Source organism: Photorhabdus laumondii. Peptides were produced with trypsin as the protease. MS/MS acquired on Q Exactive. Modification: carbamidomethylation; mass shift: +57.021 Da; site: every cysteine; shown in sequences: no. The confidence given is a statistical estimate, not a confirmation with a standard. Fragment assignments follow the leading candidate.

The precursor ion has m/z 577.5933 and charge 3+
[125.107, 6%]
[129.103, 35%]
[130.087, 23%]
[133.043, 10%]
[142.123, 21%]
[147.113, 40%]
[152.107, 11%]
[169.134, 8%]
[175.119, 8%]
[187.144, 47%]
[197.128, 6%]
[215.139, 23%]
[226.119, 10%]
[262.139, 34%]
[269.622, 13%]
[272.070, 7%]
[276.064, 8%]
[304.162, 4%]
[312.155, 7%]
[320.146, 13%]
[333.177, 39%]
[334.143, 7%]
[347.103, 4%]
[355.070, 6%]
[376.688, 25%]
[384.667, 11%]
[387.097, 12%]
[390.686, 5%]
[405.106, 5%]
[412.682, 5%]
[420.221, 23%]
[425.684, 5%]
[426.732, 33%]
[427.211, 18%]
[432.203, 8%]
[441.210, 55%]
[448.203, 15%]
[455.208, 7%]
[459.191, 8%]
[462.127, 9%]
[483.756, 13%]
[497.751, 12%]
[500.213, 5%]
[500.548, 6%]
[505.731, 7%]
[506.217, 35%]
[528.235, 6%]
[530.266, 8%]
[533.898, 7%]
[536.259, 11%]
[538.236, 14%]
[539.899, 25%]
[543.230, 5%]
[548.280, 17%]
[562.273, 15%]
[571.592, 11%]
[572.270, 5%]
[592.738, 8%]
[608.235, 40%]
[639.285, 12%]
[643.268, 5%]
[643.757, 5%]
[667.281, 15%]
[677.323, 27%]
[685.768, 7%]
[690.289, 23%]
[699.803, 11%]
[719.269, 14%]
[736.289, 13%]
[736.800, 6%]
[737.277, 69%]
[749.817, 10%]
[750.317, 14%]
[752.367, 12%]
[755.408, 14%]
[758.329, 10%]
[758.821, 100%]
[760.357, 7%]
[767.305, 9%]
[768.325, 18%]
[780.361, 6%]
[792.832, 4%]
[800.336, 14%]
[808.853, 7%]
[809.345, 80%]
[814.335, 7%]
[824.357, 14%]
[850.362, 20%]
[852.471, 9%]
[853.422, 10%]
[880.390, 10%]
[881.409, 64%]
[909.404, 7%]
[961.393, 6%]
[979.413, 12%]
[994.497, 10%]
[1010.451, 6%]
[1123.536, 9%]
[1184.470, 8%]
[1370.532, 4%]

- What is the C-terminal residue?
  Lysine, symbol K.

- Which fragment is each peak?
  147.113 = y1, 262.139 = y2, 333.177 = y3, 448.203 = y4, 608.235 = y5, 737.277 = y6, 850.362 = y7, 425.684 = y7²⁺, 979.413 = y8, 690.289 = y11²⁺, 758.821 = y12²⁺, 506.217 = y12³⁺, 809.345 = y13²⁺, 539.899 = y13³⁺, 215.139 = b2, 752.367 = b6, 376.688 = b6²⁺, 881.409 = b7, 441.210 = b7²⁺, 994.497 = b8, 497.751 = b8²⁺, 1123.536 = b9, 562.273 = b9²⁺, 699.803 = b11²⁺, 792.832 = b13²⁺, 129.103 = y1-H2O, 130.087 = y1-NH3, 719.269 = y6-H2O, 961.393 = y8-H2O, 749.817 = y12-H2O²⁺, 800.336 = y13-H2O²⁺, 197.128 = b2-H2O, 432.203 = b7-H2O²⁺, 187.144 = a2, 853.422 = a7, 571.592 = precursor-H2O³⁺, 276.064 = int. CN(deam), 347.103 = int. CN(deam)A, 387.097 = int. ECN(deam)-H2O, 405.106 = int. ECN(deam), 462.127 = int. CN(deam)AD, 538.236 = int. HRED, 133.043 = C(cam) immonium, 750.317 = y12-H2O²⁺ 13C

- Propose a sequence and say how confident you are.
  LTHREDEIECN(deam)ADK
Match confidence: near certain
Next best: none